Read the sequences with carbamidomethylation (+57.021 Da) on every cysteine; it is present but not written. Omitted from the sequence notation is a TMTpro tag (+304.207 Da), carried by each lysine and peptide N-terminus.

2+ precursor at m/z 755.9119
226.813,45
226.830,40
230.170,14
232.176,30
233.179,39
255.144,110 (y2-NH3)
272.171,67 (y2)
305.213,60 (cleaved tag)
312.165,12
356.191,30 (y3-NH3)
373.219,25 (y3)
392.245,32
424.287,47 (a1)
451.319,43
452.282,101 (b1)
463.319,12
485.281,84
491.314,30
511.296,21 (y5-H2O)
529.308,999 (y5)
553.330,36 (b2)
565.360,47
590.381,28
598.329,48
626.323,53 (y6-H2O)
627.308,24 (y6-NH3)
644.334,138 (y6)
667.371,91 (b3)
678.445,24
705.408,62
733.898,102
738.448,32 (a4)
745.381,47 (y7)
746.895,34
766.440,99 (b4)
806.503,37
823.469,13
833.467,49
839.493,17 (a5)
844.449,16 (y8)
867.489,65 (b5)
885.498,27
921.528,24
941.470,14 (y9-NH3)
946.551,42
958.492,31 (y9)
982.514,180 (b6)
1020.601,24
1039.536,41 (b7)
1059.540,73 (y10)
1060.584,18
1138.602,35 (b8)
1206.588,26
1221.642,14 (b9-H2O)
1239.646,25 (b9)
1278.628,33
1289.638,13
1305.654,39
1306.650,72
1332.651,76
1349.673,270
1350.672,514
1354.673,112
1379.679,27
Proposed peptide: FTNVTN[Deamidated]GVTPR - high
Mods: deamidation on N6
Elemental formula: C60[13C]7H108N16[15N]2O21
Mass error: -1.3 ppm
Share of listed intensity explained: 54%
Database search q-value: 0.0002
Measured neutral mass: 1509.809 Da
Residues whose order the peaks leave open: P10-R11

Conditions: Digestion enzyme: trypsin. Spectra from Orbitrap Fusion Lumos.